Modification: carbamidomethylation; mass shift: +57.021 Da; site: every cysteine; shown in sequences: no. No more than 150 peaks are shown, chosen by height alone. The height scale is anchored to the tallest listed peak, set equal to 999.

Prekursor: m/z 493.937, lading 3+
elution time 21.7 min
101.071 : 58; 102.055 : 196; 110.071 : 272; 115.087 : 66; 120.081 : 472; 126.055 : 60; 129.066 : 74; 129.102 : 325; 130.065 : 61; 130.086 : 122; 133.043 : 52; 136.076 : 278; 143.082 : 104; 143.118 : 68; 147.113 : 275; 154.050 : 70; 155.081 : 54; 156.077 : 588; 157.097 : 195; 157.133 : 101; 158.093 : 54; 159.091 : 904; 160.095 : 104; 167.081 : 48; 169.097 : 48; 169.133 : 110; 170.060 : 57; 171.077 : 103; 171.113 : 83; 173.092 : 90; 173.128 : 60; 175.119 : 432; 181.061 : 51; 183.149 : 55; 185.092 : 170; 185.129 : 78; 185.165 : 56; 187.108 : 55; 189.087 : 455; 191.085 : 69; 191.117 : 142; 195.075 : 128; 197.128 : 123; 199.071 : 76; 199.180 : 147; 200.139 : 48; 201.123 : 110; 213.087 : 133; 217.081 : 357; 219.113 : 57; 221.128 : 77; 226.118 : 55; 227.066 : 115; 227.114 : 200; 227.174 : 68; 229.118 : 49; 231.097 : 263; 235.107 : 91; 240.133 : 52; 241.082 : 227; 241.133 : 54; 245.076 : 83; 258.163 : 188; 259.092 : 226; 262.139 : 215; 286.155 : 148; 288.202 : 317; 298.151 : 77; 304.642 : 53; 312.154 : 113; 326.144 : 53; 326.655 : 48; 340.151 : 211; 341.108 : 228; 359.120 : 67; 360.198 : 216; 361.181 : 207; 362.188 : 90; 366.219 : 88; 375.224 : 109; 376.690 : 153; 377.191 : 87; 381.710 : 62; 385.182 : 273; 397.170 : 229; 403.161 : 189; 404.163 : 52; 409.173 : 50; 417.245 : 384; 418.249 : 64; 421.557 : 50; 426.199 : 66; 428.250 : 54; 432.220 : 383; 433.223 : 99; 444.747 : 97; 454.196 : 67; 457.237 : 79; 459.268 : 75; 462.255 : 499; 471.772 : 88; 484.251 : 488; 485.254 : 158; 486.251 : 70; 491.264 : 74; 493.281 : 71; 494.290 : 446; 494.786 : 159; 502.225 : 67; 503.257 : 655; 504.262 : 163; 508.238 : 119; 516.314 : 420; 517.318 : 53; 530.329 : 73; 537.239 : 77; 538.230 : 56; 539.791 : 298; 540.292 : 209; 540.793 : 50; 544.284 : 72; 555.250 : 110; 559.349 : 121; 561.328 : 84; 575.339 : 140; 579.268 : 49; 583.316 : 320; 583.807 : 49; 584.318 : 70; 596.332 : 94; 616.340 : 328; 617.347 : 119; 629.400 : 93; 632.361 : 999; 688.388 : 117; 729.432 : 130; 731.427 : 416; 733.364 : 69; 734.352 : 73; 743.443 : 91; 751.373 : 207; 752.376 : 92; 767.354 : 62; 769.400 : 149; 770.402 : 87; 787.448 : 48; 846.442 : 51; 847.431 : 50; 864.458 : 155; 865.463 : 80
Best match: QTHSTPVLLAAGER (confidence 99%)
Modifications: none
Molecular formula: C63H106N20O21
Calculated monoisotopic mass: 1478.7841 Da
Cleavages seen: 8 of 13
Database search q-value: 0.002
Neutral mass: 1478.789 Da
Cleavage: one end was not made by the enzyme
Peak assignments: 503.257 [y5]; 175.119 [y1]; 432.220 [y4]; 616.340 [y6]; 110.071 [Imm-H]; 751.373 [b7]; 361.181 [y3]; 102.055 [Imm-E]; 504.262 [y5 13C]; 864.458 [b8]; 213.087 [b2-17]; 729.432 [y7]; 617.347 [y6 13C]; 555.250 [b5]; 433.223 [y4 13C]; 752.376 [b7 13C]; 362.188 [y3 13C]; 865.463 [b8 13C]; 537.239 [b5-18]; 734.352 [b7-17]; 733.364 [b7-18]; 101.071 [a1]; 538.230 [b5-17]; 158.093 [y1-17]; 846.442 [b8-18]; 847.431 [b8-17]; 326.655 [b6(2+)]

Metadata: The sample material stems from Arabidopsis thaliana. Sample details: material: anthers; time: flower stage 12-15; genotype: QQS overexpression (35S:QQS-Flag); extract: anti-FLAG immunoprecipitation. The digest was prepared with trypsin. Instrument: LTQ, HCD.